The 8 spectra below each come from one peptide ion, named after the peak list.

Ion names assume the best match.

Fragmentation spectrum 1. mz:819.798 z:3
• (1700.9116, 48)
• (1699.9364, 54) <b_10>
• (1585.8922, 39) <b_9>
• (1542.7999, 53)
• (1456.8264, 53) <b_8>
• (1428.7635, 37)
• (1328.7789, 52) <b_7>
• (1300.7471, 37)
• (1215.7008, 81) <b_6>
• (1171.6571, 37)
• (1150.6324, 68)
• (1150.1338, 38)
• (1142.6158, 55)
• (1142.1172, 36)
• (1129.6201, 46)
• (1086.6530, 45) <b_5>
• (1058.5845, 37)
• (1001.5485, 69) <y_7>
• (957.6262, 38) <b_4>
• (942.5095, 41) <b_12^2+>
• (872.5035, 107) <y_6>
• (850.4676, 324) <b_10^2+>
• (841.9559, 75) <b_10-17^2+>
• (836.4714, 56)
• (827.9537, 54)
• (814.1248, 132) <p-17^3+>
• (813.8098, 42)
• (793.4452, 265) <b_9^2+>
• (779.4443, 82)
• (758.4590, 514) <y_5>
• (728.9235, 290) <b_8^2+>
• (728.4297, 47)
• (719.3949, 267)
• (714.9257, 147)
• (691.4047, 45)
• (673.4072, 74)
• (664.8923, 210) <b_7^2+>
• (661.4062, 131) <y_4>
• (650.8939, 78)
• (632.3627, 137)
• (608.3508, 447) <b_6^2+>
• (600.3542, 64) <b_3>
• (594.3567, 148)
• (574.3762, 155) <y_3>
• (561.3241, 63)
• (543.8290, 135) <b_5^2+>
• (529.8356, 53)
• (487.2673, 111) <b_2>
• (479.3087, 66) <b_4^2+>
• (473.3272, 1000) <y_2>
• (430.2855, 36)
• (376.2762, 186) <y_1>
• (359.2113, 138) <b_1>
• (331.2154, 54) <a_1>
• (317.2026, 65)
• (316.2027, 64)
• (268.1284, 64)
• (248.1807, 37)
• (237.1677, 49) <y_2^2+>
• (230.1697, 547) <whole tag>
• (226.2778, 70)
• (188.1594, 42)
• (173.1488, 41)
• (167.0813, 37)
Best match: (tmt)-EQLK(tmt)EELQENPSTPK(tmt) 99%
Molecular formula: C99[13C]12H184N23[15N]3O35 | Bonds covered: 14 of 14 | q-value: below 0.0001 | Organism: Homo sapiens

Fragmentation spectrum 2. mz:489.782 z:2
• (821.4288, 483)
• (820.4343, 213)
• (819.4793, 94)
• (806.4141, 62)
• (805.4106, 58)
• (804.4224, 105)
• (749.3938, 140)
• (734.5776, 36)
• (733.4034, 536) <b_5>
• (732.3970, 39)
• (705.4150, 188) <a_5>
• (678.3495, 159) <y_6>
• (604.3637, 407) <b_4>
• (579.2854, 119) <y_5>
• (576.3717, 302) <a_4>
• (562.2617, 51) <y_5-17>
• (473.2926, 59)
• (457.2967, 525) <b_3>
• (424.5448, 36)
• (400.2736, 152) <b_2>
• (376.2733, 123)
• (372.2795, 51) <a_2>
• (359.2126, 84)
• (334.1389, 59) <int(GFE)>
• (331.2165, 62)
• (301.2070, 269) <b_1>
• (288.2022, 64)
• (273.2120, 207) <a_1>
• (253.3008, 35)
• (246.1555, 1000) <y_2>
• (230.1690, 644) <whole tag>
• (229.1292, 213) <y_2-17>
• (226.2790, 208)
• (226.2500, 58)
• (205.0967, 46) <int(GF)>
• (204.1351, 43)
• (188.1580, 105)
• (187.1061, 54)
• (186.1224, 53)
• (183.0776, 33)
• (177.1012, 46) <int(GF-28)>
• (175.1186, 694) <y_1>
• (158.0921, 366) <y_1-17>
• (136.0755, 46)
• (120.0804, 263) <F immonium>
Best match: (tmt)-AVGFEAR 98%
Molecular formula: C41[13C]4H72N11[15N]O12 | Bonds covered: 6 of 6 | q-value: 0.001 | Organism: Homo sapiens

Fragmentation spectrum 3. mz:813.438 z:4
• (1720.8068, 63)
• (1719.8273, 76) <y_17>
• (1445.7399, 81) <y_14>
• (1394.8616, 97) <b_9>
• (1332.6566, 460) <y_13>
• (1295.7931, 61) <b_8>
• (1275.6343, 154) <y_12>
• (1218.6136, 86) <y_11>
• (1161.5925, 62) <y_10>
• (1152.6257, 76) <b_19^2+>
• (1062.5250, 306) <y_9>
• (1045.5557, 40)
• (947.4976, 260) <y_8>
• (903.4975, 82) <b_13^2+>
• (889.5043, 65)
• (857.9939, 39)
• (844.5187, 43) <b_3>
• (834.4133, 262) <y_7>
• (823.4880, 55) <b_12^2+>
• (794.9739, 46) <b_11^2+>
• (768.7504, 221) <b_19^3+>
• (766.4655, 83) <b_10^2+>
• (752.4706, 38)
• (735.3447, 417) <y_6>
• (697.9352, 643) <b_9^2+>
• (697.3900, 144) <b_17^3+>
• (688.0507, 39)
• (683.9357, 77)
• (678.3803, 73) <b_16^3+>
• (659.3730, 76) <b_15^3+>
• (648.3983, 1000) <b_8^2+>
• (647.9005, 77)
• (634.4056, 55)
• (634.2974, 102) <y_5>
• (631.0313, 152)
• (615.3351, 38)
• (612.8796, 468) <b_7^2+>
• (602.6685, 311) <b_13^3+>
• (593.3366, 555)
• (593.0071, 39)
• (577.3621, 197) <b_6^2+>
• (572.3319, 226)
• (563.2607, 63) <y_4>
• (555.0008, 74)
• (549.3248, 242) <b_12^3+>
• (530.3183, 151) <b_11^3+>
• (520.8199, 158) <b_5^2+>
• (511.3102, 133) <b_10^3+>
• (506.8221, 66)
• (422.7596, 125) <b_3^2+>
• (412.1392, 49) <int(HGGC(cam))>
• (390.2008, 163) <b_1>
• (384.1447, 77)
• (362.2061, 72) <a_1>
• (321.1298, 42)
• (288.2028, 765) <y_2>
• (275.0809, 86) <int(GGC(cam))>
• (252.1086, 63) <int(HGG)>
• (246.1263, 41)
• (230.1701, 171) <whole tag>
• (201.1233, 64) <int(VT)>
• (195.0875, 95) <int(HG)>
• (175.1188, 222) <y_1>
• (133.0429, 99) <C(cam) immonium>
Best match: (tmt)-C(cam)PK(tmt)PVIAAVHGGC(cam)IGGGVDLVTAC(cam)DIR 99%
Molecular formula: C134[13C]8H238N38[15N]2O40S3 | Bonds covered: 23 of 26 | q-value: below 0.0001 | Organism: Homo sapiens

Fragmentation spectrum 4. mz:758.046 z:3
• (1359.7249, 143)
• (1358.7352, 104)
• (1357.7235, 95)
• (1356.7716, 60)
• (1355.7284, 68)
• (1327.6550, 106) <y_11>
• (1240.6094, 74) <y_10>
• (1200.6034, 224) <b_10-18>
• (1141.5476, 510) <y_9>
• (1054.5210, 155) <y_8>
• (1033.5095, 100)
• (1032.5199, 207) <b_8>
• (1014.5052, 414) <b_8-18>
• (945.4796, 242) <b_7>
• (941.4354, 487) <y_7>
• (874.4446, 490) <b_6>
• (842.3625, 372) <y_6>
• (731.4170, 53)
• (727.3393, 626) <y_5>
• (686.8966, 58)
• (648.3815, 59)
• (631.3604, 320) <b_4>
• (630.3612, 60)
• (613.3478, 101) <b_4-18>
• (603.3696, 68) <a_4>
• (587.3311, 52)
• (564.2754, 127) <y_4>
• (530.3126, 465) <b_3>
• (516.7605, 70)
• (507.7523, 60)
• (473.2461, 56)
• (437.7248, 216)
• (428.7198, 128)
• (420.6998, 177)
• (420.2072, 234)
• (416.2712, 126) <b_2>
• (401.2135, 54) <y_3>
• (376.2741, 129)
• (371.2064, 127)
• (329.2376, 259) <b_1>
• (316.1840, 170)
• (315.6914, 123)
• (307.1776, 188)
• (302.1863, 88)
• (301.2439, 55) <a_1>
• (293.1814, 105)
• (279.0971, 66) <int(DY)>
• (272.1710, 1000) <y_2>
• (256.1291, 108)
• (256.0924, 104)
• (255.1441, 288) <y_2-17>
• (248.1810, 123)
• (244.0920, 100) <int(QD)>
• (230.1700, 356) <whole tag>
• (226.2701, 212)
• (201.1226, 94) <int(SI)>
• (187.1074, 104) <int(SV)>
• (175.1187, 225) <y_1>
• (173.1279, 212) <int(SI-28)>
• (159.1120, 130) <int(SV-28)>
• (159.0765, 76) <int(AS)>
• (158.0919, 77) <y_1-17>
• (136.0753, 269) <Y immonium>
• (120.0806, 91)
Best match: (tmt)-VSNTQDASVSIVDYYEPR 99%
Molecular formula: C96[13C]4H155N24[15N]O35 | Bonds covered: 16 of 17 | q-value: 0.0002 | Organism: Homo sapiens

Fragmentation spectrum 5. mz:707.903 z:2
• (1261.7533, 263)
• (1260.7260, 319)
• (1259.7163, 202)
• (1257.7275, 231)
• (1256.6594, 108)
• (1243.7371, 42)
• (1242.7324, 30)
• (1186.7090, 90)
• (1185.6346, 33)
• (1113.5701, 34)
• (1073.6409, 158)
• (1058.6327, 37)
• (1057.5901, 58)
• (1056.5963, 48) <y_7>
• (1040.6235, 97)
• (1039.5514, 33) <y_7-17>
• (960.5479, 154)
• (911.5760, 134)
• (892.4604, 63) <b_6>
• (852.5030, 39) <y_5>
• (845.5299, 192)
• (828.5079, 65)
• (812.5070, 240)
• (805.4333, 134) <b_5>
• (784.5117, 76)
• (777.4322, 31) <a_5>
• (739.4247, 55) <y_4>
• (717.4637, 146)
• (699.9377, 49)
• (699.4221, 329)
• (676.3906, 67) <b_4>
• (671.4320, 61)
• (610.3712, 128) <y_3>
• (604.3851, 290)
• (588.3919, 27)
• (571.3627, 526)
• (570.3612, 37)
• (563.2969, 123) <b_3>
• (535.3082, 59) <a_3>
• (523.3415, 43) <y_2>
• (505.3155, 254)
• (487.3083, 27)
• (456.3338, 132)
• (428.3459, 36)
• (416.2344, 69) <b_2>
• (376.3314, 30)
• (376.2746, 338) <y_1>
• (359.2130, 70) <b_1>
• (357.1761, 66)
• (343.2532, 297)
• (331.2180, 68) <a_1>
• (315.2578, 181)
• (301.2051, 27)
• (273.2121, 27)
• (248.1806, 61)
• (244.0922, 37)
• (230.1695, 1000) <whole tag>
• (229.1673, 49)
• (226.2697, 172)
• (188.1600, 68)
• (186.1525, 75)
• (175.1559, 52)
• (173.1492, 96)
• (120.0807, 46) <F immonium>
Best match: (tmt)-EGFLESFK(tmt) 99%
Molecular formula: C61[13C]8H105N11[15N]2O18 | Bonds covered: 7 of 7 | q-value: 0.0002 | Organism: Homo sapiens

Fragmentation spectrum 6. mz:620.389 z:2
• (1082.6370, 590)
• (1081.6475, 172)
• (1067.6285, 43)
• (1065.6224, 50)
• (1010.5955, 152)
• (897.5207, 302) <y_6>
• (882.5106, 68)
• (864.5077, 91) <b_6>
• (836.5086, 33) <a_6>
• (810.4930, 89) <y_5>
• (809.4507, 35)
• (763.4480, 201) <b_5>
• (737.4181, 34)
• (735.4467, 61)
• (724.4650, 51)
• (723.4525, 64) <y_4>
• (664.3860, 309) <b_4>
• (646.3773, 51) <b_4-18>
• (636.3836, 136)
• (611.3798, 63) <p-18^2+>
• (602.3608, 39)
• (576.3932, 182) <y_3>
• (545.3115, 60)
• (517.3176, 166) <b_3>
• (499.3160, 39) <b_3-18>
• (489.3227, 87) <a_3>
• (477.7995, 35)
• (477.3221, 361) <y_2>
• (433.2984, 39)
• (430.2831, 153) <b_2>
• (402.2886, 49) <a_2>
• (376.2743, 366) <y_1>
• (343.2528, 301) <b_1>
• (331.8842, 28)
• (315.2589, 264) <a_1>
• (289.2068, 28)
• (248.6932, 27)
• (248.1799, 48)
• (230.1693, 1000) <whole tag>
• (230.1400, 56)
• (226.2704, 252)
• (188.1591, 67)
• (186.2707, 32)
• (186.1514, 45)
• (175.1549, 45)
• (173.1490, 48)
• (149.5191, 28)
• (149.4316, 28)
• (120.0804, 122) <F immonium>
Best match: (tmt)-LSSFVTK(tmt) 99%
Molecular formula: C52[13C]8H100N10[15N]2O15 | Bonds covered: 6 of 6 | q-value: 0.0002

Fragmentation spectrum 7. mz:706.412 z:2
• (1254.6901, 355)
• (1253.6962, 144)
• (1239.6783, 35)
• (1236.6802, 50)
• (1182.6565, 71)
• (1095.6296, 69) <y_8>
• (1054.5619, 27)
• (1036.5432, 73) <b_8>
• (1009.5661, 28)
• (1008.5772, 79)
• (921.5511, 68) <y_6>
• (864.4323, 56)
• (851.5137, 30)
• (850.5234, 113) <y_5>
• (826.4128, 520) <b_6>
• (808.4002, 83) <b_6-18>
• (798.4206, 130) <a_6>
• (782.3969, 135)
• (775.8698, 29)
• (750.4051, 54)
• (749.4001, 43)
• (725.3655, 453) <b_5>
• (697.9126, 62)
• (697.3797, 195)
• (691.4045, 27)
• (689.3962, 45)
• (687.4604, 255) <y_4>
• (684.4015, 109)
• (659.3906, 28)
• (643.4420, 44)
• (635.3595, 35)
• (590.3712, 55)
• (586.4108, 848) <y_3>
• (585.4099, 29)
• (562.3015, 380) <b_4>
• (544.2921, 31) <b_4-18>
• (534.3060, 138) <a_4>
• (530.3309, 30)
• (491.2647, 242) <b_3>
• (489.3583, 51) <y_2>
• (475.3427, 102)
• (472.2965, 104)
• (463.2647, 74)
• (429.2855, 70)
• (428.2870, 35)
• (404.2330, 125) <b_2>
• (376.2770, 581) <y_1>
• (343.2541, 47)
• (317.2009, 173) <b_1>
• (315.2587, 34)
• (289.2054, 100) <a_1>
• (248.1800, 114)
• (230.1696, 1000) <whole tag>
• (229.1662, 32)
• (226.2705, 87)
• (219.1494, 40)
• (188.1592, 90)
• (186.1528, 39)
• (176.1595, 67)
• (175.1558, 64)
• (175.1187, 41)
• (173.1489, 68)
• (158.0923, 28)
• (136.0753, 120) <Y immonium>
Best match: (tmt)-SSSAYTPLK(tmt) 99%
Molecular formula: C58[13C]8H108N12[15N]2O19 | Bonds covered: 8 of 8 | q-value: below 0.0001 | Organism: Homo sapiens

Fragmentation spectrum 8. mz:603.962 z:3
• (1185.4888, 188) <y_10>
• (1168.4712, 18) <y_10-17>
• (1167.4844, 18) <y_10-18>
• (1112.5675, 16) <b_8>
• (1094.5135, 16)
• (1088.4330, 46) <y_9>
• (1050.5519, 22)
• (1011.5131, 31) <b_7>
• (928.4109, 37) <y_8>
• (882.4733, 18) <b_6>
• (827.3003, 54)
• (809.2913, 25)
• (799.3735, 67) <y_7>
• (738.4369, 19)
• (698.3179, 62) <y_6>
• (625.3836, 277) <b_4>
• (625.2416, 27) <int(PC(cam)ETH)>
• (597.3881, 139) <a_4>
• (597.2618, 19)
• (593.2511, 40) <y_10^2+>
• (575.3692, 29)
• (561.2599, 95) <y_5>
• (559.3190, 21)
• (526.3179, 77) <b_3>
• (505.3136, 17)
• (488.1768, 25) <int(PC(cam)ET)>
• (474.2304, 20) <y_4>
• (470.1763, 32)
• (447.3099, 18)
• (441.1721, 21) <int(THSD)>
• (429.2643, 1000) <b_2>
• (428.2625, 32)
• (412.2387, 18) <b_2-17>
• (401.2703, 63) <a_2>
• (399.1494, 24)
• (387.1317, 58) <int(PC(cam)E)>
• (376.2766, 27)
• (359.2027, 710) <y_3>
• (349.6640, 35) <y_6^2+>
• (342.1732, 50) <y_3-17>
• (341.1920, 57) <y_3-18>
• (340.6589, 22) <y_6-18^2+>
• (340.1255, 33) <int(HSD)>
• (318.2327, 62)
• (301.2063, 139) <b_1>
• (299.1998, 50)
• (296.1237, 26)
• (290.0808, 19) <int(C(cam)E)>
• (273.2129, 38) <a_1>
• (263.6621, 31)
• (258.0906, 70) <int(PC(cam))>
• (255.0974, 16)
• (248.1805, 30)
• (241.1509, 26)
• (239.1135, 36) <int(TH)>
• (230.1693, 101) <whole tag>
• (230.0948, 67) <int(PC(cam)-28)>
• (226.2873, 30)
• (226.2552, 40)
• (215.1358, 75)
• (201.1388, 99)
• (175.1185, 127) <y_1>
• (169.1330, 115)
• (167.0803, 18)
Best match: (tmt)-AQPVPC(cam)ETHSDPSR 99%
Molecular formula: C72[13C]4H121N22[15N]O26S | Bonds covered: 12 of 13 | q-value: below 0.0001 | Organism: Homo sapiens

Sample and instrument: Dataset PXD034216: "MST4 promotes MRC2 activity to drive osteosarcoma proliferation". Species: Homo sapiens. Sample conditions: strain: SaOS-2; material: osteosarcoma cells; tmt mix: MST4 overexpression and empty vector control, three replicates each. The protease used was trypsin. MS2 spectra: HCD, acquired on Orbitrap Fusion.